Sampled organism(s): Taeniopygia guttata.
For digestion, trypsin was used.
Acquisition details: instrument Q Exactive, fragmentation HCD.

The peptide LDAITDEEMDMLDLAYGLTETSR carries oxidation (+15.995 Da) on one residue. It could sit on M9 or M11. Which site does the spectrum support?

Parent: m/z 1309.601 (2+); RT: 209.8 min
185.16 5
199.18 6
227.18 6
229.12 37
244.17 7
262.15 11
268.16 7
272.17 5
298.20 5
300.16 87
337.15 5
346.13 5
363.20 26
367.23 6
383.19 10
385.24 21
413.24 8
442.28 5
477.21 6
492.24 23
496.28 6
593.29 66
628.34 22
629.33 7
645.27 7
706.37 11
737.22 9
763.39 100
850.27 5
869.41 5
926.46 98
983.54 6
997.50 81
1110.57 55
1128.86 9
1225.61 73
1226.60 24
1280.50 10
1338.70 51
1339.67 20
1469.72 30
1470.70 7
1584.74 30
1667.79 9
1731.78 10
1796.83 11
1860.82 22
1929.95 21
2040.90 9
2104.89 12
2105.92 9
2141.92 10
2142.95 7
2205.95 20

Site: M9. Peptide: LDAITDEEM(ox)DMLDLAYGLTETSR. M9 fits y13 at 1469.72 and y14 at 1584.74; the alternative, M11, fails to.

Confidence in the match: very strong
Annotation:
  229.12 b2
  262.15 y2
  272.17 a3
  300.16 b3
  363.20 y3
  385.24 a4
  413.24 b4
  492.24 y4
  496.28 b5-H2O
  593.29 y5
  706.37 y6
  763.39 y7
  926.46 y8
  997.50 y9
  1110.57 y10
  1225.61 y11
  1280.50 b11
  1338.70 y12
  1469.72 y13
  1584.74 y14
  1667.79 y15-CH4SO
  1731.78 y15
  1796.83 y16-CH4SO
  1860.82 y16
  2040.90 y18-CH4SO
  2104.89 y18
  2205.95 y19